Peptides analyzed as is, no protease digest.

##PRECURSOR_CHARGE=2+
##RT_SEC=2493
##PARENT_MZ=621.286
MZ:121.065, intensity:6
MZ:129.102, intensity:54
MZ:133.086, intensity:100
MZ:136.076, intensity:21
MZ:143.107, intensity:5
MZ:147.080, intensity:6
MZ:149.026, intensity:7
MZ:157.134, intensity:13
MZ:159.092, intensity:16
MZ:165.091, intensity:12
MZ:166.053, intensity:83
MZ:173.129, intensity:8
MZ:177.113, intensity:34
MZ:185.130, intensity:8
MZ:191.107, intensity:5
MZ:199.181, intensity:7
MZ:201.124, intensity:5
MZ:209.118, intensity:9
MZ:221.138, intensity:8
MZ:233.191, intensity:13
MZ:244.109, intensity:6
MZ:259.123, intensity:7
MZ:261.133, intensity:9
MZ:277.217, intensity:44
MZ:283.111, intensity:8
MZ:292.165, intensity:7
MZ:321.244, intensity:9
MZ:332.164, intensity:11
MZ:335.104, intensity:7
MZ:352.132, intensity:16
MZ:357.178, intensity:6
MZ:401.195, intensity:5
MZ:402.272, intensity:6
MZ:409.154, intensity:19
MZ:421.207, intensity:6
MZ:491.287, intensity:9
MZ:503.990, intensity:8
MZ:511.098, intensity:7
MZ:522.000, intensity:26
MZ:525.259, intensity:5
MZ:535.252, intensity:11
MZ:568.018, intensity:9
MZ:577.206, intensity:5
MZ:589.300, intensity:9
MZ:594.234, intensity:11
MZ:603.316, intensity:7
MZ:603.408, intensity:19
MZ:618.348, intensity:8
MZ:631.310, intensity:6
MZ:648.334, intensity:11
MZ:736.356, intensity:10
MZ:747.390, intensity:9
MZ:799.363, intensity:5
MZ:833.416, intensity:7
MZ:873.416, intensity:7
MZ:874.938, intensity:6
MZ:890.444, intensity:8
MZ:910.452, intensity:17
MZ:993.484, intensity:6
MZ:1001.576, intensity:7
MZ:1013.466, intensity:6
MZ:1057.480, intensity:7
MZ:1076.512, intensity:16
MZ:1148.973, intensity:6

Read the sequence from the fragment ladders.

The precursor m/z of 621.286 at charge 2+ translates to a neutral mass of 1240.557 Da.

y series, reading in from the C-terminus, initial value water plus a proton (19.018):
y1 166.053: +147.035 = M(+15.99)
y2 352.132: +186.079 = W
y3 409.154: +57.022 = G
y5 594.234: +185.080 = a gap that fits A + N, or G + Q (order open)
MH+ exceeds the last y ion by 647.33, corresponding to a gap of unknown composition

b ladder from the N-terminus, baseline proton = 1.007:
b2 292.165: +291.158 = a gap that fits K + Y (order open)
b3 421.207: +129.042 = E
b4 535.252: +114.045 = N
b5 648.334: +113.082 = L/I
b7 833.416: +185.082 = a gap that fits A + N, or G + Q (order open)
b8 890.444: +57.028 = G
b9 1076.512: +186.068 = W
Remainder from the last b ion to MH+ minus water: 147.04 = M(+15.99)

Combined: [gap 291.158]ENL[gap 185.082]GWM[Oxidation]. These steps give only the mass of each gap. L = Leu or Ile.

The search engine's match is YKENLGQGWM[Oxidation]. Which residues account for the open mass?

YK weighs 291.158, for the gap of 291.158.
GQ weighs 185.080, for the gap of 185.082.
Total: 1240.555 Da calculated, 1240.557 Da from the precursor.

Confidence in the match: very strong
Identified fragments:
* 136.076 = imm(Y)
* 159.092 = imm(W)
* 166.053 = y1
* 292.165 = b2
* 352.132 = y2
* 357.178 = int ENL
* 409.154 = y3
* 421.207 = b3
* 535.252 = b4
* 577.206 = y5-NH3
* 594.234 = y5
* 631.310 = b5-NH3
* 648.334 = b5
* 833.416 = b7
* 873.416 = b8-NH3
* 890.444 = b8
* 1076.512 = b9